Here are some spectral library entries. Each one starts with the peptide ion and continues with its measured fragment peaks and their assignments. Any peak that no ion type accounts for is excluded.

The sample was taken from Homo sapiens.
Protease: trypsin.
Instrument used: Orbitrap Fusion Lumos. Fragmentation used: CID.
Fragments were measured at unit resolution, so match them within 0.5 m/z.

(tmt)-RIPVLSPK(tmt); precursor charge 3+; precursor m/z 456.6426
237.2 31 = y(2)(2+)
348.2 26 = b(4)(2+)
376.4 42 = y(1)
386.4 6 = b(1)
404.9 40 = b(5)(2+)
435.4 26 = y(6)(2+)
439.5 21 = b(6)-H2O(2+)
448.4 50 = b(6)(2+)
450.8 34 = precursor-H2O(3+)
473.4 100 = y(2)
474.4 8 = y(2) 13C
482.4 26 = b(2)-NH3
542.4 6 = y(3)-H2O
560.4 42 = y(3)
561.4 6 = y(3) 13C
673.5 22 = y(4)
695.5 11 = b(4)
808.6 9 = b(5)
869.7 5 = y(6)
895.7 9 = b(6)
Assignment confidence: 0.99

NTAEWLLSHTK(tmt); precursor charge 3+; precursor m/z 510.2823
188.2 4 = a(2)
216.1 11 = b(2)
307.8 4 = y(3)(2+)
351.3 7 = y(4)(2+)
376.3 5 = y(1)
377.3 1 = y(1) 13C
407.8 13 = y(5)(2+)
416.3 3 = b(4)
464.4 11 = y(6)(2+)
477.5 6 = y(2)
504.4 61 = precursor-H2O(3+)
557.5 27 = y(7)(2+)
622.0 44 = y(8)(2+)
657.5 100 = y(9)(2+)
708.1 4 = y(10)(2+)
Assignment confidence: 0.99

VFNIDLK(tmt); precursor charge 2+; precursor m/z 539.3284
219.2 5 = a(2)
247.2 8 = b(2)
343.2 3 = b(3)-H2O
361.2 26 = b(3)
376.3 58 = y(1)
416.3 17 = y(5)(2+)
446.3 21 = a(4)
474.3 38 = b(4)
475.3 2 = b(4) 13C
489.5 41 = y(2)
530.5 32 = precursor-H2O(2+)
571.3 2 = b(5)-H2O
572.3 3 = b(5)-NH3
589.4 22 = b(5)
604.5 100 = y(3)
605.5 2 = y(3) 13C
674.4 3 = a(6)
685.4 13 = b(6)-NH3
702.4 29 = b(6)
717.5 20 = y(4)
831.5 25 = y(5)
832.4 1 = y(5) 13C
Assignment confidence: 0.99

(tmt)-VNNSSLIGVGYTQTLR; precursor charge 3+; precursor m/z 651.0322
288.2 9 = y(2)
389.3 12 = y(3)
469.3 7 = y(8)(2+)
479.4 41 = b(7)(2+)
488.8 9 = y(9)-H2O(2+)
497.8 19 = y(9)(2+)
507.9 100 = b(8)(2+)
517.3 22 = y(4)
554.4 9 = y(10)(2+)
557.4 88 = b(3) or b(9)(2+)
577.1 10 = b(10)-H2O(2+)
585.9 77 = b(10)(2+)
618.4 29 = y(5)
667.5 14 = b(11)(2+)
709.1 6 = b(12)-H2O(2+)
713.4 8 = b(5)-H2O
718.0 27 = b(12)(2+)
731.5 7 = b(5)
763.4 9 = y(6)-H2O
781.5 49 = y(6)
782.5 10 = y(6) 13C
820.4 17 = y(7)-H2O
823.5 5 = b(14)-H2O(2+)
832.6 34 = b(14)(2+)
838.5 91 = y(7)
839.6 12 = y(7) 13C
844.5 37 = b(6)
845.6 6 = b(6) 13C
880.1 32 = b(15)-H2O(2+)
889.1 10 = b(15)(2+)
937.6 9 = y(8)
957.6 23 = b(7)
976.6 6 = y(9)-H2O
994.7 26 = y(9)
995.7 6 = y(9) 13C
1014.7 23 = b(8)
1113.7 7 = b(9)
Assignment confidence: 0.99

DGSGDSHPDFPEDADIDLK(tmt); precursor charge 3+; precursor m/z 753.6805
376.3 47 = y(1)
489.4 36 = y(2)
490.4 16 = y(2) 13C
586.4 7 = y(3)-H2O
604.5 100 = y(3)
605.5 34 = y(3) 13C
623.1 16 = y(9)(2+)
656.3 4 = b(7)
679.2 12 = b(13)(2+)
714.7 30 = b(14)(2+)
717.5 18 = y(4)
745.0 5 = y(11)-H2O(2+)
772.2 74 = b(15)(2+)
828.8 95 = b(16)(2+)
832.6 14 = y(5)
833.6 8 = y(5) 13C
868.4 5 = b(9)
885.8 16 = b(17)(2+)
903.7 3 = y(6)
914.8 3 = y(14)(2+)
933.8 21 = b(18)-H2O(2+) or b(18)-NH3(2+)
942.9 58 = b(18)(2+)
1015.4 15 = b(10)
1241.5 3 = b(12)
Assignment confidence: 0.99